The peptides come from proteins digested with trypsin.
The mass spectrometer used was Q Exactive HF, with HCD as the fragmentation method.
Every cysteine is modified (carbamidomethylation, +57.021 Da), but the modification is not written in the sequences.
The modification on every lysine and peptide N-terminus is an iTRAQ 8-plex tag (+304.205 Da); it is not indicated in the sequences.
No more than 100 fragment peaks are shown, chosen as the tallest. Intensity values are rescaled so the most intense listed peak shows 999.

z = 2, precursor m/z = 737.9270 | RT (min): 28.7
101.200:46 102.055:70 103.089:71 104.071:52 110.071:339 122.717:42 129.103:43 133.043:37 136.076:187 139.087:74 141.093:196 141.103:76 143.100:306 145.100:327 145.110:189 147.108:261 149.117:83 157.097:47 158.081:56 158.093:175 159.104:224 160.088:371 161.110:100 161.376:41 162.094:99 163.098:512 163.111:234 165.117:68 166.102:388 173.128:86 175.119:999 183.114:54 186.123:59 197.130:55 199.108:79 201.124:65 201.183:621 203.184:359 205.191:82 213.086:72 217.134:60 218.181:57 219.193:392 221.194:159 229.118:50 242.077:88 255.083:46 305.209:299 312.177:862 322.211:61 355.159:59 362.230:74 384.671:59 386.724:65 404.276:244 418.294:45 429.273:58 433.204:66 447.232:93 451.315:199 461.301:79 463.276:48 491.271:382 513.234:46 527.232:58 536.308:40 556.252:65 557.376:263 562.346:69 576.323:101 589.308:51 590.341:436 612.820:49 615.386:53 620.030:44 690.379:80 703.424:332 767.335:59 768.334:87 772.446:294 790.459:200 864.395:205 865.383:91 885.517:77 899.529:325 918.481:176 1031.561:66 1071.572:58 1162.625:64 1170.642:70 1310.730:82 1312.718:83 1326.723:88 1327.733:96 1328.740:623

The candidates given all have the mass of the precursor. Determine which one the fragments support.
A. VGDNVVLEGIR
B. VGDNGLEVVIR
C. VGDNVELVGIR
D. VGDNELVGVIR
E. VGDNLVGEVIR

VGDNVELVGIR, labeled C. Per candidate, the matched b and y ions number 7 for A, 8 for B, 10 for C, 8 for D and 7 for E.

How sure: firm
Fragment ions: [(175.119, "y1"), (899.529, "y8"), (557.376, "y5"), (404.276, "b1"), (918.481, "b6"), (158.093, "y1-NH3"), (576.323, "b3"), (690.379, "b4"), (461.301, "b2"), (1170.642, "b9-NH3"), (102.055, "imm E"), (1031.561, "b7"), (1071.572, "y10")]